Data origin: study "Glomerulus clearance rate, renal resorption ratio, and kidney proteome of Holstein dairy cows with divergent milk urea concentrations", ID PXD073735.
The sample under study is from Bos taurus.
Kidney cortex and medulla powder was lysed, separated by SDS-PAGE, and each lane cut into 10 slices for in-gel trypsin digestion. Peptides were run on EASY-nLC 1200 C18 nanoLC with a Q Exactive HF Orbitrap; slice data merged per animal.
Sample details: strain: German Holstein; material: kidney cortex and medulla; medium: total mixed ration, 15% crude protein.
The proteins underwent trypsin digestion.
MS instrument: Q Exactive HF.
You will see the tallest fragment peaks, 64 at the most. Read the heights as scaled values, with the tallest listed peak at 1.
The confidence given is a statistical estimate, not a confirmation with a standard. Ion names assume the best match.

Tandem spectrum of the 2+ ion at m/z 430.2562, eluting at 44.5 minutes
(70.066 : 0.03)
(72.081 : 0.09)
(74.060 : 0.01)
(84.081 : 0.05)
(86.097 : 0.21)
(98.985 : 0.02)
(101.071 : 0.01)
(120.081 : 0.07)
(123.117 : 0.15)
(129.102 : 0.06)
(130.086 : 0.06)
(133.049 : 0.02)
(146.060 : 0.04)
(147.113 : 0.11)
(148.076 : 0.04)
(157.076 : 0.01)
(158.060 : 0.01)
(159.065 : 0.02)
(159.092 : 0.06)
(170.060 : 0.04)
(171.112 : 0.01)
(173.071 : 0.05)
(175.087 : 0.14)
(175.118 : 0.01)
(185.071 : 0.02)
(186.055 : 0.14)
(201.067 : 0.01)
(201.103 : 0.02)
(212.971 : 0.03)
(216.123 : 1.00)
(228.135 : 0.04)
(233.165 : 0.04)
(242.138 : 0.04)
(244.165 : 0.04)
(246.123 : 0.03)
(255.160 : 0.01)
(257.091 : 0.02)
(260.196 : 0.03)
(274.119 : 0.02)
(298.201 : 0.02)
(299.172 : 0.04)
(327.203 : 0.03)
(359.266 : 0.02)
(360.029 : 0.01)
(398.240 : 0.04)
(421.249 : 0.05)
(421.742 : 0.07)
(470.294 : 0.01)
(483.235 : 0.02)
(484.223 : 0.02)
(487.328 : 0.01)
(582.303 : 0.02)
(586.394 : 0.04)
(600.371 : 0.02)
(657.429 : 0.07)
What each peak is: [(72.081, "immonium V"), (84.081, "immonium K-NH3"), (86.097, "immonium L/I"), (101.071, "immonium Q"), (129.102, "y1-H2O"), (130.086, "y1-NH3"), (147.113, "y1"), (159.092, "immonium W"), (175.087, "a1"), (244.165, "y4^2+"), (246.123, "a2"), (260.196, "y2"), (274.119, "b2"), (299.172, "int(AVQ)"), (327.203, "int(VQV)"), (359.266, "y3"), (398.240, "int(AVQV)"), (421.249, "precursor-H2O^2+"), (421.742, "precursor-NH3^2+"), (470.294, "y4-NH3"), (483.235, "b4-H2O"), (484.223, "b4-NH3"), (487.328, "y4"), (582.303, "b5-H2O"), (586.394, "y5"), (657.429, "y6")]
Possible sequences:
  W[Oxidation]AVQVIK (90%)
Formula: C41H66N10O10; Precursor error: +1.8 ppm; Explained intensity: 41%; Bonds covered: 6 of 6; From protein: Flavin-containing monooxygenase 3 (FMO3, Q8HYJ9); Residues the ladder does not order: none